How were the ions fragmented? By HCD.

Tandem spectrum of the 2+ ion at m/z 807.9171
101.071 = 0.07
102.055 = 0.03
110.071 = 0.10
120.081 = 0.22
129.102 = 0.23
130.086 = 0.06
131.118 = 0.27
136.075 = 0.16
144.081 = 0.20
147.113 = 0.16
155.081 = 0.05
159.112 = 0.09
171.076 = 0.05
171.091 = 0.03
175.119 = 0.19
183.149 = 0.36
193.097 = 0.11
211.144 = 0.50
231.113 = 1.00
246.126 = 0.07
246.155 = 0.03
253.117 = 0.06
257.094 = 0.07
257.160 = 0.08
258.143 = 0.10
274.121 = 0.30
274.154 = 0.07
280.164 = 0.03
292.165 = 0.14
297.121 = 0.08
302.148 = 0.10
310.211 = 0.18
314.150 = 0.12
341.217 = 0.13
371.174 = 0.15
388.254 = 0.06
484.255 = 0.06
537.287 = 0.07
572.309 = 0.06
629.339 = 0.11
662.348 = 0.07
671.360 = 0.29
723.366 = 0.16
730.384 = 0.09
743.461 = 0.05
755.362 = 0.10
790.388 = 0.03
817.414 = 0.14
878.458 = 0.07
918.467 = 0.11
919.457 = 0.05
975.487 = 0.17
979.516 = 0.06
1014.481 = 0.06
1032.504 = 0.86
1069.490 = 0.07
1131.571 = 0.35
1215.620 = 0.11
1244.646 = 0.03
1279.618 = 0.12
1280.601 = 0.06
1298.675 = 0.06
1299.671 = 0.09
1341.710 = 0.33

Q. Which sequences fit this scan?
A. LC[+57.0215]PLVGGTSTGGPATAR
Assignment confidence: 0.99

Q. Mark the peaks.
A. y1 175.119; a2 246.126; y2 246.155; b2 274.121; PLV internal 310.211; b3 371.174; b4 484.255; y6 572.309; y7 629.339; y15-H2O(2+) 662.348; y15(2+) 671.360; y8 730.384; y9 817.414; y10 918.467; y11 975.487; y12-H2O 1014.481; y12 1032.504; y13 1131.571; y14 1244.646; y15 1341.710

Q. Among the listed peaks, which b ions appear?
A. b2, b3 and b4.

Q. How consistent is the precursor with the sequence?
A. m/z calculated: 807.9170. Resulting error: +0.1 ppm.

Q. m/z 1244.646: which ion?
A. m/z 1244.646: y14, the last 14 residues (LVGGTSTGGPATAR), charge 1+.